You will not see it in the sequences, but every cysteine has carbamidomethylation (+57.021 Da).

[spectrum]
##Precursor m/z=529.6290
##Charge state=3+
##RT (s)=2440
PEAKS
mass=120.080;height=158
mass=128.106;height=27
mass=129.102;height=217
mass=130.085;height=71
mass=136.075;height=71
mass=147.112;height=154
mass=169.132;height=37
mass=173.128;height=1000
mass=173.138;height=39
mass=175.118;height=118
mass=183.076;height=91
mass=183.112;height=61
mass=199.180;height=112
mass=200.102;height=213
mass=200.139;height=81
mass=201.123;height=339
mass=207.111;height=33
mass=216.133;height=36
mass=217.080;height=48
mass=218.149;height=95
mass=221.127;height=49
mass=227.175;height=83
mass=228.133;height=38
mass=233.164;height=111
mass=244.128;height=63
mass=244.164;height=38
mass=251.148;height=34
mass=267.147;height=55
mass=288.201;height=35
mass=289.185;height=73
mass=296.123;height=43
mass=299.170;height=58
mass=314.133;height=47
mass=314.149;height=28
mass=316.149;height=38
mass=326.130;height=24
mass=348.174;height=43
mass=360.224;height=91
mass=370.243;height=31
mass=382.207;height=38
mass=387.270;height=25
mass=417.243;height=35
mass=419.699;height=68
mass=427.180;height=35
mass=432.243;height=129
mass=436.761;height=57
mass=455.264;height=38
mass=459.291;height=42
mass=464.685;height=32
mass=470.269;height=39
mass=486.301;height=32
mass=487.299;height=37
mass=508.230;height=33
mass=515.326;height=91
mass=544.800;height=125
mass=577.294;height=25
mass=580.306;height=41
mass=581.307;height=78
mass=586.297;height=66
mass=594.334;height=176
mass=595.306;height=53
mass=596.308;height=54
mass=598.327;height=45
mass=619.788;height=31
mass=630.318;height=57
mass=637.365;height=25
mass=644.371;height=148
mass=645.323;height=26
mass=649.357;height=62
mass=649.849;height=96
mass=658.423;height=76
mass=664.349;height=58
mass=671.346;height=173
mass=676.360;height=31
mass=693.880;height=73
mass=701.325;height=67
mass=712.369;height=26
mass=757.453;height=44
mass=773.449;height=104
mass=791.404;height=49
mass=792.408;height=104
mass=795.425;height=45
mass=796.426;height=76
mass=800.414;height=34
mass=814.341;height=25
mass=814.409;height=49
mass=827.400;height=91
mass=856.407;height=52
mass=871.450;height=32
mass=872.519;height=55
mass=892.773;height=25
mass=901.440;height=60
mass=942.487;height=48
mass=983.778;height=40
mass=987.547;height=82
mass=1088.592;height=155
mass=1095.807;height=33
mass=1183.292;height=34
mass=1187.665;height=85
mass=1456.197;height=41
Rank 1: SLAQVTDVDKAVAAAK
Confidence in the match: 0.99
Modifications: none
Monoisotopic mass: 1585.8675 Da
Source protein: Cytosolic 10-formyltetrahydrofolate dehydrogenase (ALDH1L1, O75891)
Protein positions: 454-469
Protein's organism: Homo sapiens
Neutral mass: 1585.865 Da
Order taken from the database: S1-L2, A3-Q4, K10-A11
Fragment ions: 147.112 y1, 218.149 y2, 289.185 y3, 360.224 y4, 459.291 y5, 658.423 y7, 773.449 y8, 872.519 y9, 436.761 y9^2, 987.547 y10, 1088.592 y11, 544.800 y11^2, 1187.665 y12, 594.334 y12^2, 693.880 y14^2, 201.123 b2, 649.849 b13^2, 129.102 y1-18, 130.085 y1-17, 200.139 y2-18, 649.357 y13-18^2, 183.112 b2-18, 382.207 b4-18, 676.360 b14-18^2, 712.369 b15-17^2, 173.128 a2, 244.164 a3, 200.102 internal-AQ, 216.133 internal-DK-28, 217.080 internal-TD, 228.133 internal-QV, 244.128 internal-DK, 299.170 internal-AQV, 316.149 internal-VTD, 370.243 internal-KAVA

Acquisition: Species: Homo sapiens. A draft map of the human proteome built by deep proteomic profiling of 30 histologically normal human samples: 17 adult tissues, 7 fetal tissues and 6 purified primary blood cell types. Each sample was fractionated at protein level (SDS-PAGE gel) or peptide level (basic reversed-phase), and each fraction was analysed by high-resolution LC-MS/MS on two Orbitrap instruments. Sample details: clinical group: histologically normal; time: fetal; material: liver; extract: basic reversed-phase peptide fractionation; method: basic reversed-phase fractionation, LTQ Orbitrap Elite; fraction: 01. Fragmentation by HCD.